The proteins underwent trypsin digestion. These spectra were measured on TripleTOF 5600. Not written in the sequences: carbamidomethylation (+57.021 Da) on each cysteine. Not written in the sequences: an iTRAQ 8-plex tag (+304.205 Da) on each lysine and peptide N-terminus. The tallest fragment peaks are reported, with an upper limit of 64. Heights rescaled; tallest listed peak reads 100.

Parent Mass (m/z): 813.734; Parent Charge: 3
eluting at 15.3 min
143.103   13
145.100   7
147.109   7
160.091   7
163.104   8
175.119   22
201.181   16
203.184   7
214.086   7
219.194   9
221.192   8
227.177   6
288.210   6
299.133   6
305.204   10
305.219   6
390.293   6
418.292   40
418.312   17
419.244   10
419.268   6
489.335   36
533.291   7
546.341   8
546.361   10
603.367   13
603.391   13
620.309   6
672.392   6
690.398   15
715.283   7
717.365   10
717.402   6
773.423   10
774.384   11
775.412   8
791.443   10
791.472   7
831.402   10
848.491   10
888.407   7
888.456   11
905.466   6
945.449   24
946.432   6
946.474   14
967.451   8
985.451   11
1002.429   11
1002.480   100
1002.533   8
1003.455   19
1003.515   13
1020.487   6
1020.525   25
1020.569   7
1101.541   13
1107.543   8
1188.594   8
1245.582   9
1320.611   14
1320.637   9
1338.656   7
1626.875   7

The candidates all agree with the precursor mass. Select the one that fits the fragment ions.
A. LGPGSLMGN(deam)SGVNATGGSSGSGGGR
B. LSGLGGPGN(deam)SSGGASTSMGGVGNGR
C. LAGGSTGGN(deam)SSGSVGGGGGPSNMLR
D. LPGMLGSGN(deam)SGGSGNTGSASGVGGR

(C)
For the b and y ions, the match counts are 2 for A, 2 for B, 22 for C and 2 for D.

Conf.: fairly high
Fragment ions: y_1 +R = 175.119; y_3 +ML = 419.244; y_4 +N = 533.291; y_5 +S = 620.309; y_6 +P = 717.365; y_7 +G = 774.384; y_8 +G = 831.402; y_10 +GG = 945.449; y_11 +G = 1002.480; y_12 +V = 1101.541; y_13 +S = 1188.594; y_14 +G = 1245.582; b_1 +L = 418.292; b_2 +A = 489.335; b_3 +G = 546.361; b_4 +G = 603.367; b_5 +S = 690.398; b_6 +T = 791.443; b_7 +G = 848.491; b_9 +GN(deam) = 1020.525; b_10 +S = 1107.543; b_13 +SGS = 1338.656; y_11-NH3 = 985.451; y_24-H2O 2+ = 1002.429; b_5-H2O = 672.392; b_9-H2O = 1002.533; b_9-NH3 = 1003.515; b_13-H2O = 1320.637; a_1 = 390.293; int. PSN = 299.133